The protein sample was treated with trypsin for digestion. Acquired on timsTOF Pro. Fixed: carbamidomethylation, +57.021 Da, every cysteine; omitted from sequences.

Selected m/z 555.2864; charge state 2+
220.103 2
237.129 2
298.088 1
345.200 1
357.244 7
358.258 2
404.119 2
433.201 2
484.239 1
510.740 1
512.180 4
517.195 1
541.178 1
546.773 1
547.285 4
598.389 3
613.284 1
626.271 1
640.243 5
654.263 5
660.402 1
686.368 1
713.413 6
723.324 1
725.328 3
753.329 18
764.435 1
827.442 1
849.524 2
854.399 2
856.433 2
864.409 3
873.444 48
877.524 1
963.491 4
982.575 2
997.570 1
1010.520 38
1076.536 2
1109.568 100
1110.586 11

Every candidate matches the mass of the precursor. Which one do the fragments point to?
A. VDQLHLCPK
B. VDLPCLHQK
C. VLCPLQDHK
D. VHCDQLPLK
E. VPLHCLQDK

Choose D, VHCDQLPLK.

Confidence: 99%
Annotation: 237.129 is b2, 357.244 is y3, 404.119 is int(CDQ), 512.180 is b4, 541.178 is int(HCDQ), 546.773 is precursor-NH3++, 598.389 is y5, 640.243 is b5, 713.413 is y6, 753.329 is b6, 873.444 is y7, 1109.568 is precursor